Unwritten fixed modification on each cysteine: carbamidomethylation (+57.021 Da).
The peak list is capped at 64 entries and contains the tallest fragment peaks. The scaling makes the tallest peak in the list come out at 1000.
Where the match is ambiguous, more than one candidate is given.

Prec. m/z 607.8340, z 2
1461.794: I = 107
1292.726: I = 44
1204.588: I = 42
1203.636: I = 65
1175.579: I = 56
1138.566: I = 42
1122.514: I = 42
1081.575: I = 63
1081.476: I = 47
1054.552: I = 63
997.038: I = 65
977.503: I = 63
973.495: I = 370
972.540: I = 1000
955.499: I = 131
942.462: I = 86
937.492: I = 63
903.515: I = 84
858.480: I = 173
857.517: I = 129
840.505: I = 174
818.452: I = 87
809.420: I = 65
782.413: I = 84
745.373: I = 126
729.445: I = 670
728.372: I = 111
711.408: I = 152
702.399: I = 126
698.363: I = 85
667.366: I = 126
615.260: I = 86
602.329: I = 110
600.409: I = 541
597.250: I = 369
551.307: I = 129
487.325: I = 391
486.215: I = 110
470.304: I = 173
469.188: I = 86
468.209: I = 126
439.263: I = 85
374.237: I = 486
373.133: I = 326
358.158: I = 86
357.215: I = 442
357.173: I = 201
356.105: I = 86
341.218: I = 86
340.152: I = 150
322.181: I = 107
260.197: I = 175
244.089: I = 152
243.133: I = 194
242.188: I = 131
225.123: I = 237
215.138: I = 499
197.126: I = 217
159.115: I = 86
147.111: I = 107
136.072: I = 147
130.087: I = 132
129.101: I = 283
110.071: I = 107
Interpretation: ELDQEIINLK 99%
PTMs: none; Chemical formula: C53H91N13O19; Mass error: -1.6 ppm; Backbone bonds with an ion: 8 of 9; Precursor neutral mass: 1213.653 Da; Residues whose order the peaks leave open: E1-L2
Annotated peaks: 129.101: y1-H2O, 130.087: y1-NH3, 147.111: y1, 215.138: a2, 225.123: b2-H2O, 243.133: b2, 260.197: y2, 340.152: b3-H2O, 341.218: int(IIN), 357.173: int(LDQ), 357.215: y3-NH3, 358.158: b3, 373.133: int(DQE), 374.237: y3, 468.209: b4-H2O, 469.188: b4-NH3, 470.304: y4-NH3, 486.215: b4, 487.325: y4, 597.250: b5-H2O, 600.409: y5, 615.260: b5, 729.445: y6, 857.517: y7, 955.499: y8-NH3, 972.540: y8

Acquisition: Sample organism: Cyprinus carpio. Sample conditions: material: skin mucus; treatment: Ichthyophthirius multifiliis exposure by cohabitation; time: 9 days post-exposure; group: exposed 9 days. Digestion: trypsin. Recorded on TripleTOF 5600.